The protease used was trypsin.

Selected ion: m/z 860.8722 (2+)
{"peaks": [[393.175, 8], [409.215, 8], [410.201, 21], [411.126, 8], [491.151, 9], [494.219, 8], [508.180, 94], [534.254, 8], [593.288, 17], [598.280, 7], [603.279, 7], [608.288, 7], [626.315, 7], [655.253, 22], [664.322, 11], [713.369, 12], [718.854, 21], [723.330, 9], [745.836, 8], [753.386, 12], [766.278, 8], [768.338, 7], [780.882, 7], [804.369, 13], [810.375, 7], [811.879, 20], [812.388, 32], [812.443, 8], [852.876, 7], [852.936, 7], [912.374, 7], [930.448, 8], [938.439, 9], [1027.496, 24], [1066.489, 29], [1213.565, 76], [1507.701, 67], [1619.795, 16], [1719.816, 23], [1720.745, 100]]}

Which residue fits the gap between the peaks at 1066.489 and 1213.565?
The difference is 147.076, which corresponds to phenylalanine (F), residue mass 147.068.

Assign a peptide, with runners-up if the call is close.
- ADPHLEFQQFPQS(+79.97)P	almost certain, 99%

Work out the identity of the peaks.
y3 (411.126), y4 (508.180), y5 (655.253), b7 (810.375), b8 (938.439), b9 (1066.489), b10 (1213.565), y4-H3PO4 (410.201), y4-NH3 (491.151), y6-NH3 (766.278), y12-H3PO4++ (718.854), b10-H2O++ (598.280), b13-H3PO4 (1507.701), prec-H3PO4++ (811.879), prec (1720.745), prec-H3PO4++ M+1 (812.388)